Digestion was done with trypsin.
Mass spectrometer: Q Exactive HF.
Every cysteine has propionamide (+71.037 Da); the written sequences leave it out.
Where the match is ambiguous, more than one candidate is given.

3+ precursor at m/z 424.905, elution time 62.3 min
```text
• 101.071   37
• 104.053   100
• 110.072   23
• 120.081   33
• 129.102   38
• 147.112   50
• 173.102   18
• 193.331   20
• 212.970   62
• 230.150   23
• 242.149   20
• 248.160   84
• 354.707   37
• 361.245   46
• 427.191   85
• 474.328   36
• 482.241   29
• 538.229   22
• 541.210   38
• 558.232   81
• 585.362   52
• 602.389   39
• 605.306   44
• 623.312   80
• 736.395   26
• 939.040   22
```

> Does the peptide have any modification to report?
No, none to report.

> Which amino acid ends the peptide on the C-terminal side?
K, lysine.

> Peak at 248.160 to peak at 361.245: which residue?
Observed 113.085, residue mass 113.084, matched to leucine or isoleucine (L/I).

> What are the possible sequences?
1. SPGANMLQILTK - near certain

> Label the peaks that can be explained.
101.071 -> imm(Q), 104.053 -> imm(M), 129.102 -> y1-H2O, 147.112 -> y1, 230.150 -> y2-H2O, 242.149 -> int(LQ), 248.160 -> y2, 361.245 -> y3, 427.191 -> b5, 474.328 -> y4, 541.210 -> b6-NH3, 558.232 -> b6, 585.362 -> y5-NH3, 602.389 -> y5